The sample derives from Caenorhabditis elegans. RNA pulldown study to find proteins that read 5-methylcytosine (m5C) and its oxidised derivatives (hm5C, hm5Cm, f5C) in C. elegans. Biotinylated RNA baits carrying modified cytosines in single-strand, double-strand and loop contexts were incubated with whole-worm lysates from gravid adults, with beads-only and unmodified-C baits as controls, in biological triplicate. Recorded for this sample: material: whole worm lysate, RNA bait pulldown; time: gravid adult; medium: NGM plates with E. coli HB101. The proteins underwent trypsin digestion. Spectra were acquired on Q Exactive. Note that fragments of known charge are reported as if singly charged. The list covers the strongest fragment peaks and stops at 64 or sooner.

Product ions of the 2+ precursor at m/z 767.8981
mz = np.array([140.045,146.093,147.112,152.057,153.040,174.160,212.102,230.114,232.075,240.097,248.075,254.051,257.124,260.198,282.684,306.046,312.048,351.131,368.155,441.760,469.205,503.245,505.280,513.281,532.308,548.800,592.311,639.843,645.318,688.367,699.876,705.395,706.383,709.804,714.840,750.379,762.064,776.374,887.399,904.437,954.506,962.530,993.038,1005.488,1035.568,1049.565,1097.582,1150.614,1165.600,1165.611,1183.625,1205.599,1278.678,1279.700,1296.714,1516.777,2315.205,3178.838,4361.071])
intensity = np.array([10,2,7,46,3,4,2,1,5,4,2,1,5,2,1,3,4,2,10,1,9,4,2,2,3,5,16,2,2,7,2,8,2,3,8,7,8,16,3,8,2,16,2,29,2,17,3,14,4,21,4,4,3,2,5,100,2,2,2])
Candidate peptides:
1) QQQTSGTVLSNMIK [99%]
PTMs: none; Chemical formula: C63H111N19O23S; Monoisotopic mass: 1533.7821 Da; Matched intensity: 27%; Bonds covered: 9 of 13; Taxon: Caenorhabditis elegans; Observed mass: 1533.782 Da; Order not shown by the fragments: G6-V8, N11-M12
Fragment ions: y1 (147.112), b2-NH3 (240.097), b2 (257.124), y2 (260.198), b3-NH3 (368.155), b4-NH3 (469.205), y4 (505.280), y5 (592.311), y12(2+) (639.843), y6-NH3 (688.367), y6 (705.395), y9 (962.530), y10 (1049.565), y11 (1150.614), y12 (1278.678)